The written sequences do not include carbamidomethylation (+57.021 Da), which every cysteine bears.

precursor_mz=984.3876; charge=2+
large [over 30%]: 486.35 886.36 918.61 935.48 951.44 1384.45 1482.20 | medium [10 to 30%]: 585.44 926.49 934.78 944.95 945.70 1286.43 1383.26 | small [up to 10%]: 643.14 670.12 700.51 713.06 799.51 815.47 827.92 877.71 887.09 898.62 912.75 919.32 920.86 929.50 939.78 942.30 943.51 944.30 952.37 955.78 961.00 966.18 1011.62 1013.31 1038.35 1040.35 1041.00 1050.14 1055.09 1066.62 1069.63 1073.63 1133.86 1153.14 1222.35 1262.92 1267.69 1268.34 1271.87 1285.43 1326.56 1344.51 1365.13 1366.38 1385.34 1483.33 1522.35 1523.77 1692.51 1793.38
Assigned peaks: y4 486.35 | y5 +V 585.44 | y6 +D 700.51 | y7 +D 815.47 | y9 +EE 1073.63 | b10 1268.34 | b11 +D 1383.26 | b14 +VPI 1692.51 | y12-98^2+ 713.06 | y13-98 1523.77 | b11-98 1285.43 | b11-17 1366.38 | b12-98 1384.45 | b8-98 or y8-18 926.49 | p-98^2+ 935.48 | b12-98 isotope 1385.34
Peptide candidates: {"FAQVS[+79.9663]S[+79.9663]DEEDDVPITR": "99%"}
Intensity explained: 45%
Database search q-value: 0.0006

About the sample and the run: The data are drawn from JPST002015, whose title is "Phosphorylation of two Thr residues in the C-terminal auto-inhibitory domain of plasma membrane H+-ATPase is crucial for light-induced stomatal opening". The sample was taken from Arabidopsis thaliana. Sample conditions: material: guard cell protoplasts; extract: phosphopeptides (HAMMOC enrichment). The protease used was trypsin. Spectra were acquired on LTQ Orbitrap. Fragment m/z values are accurate only to about 0.5.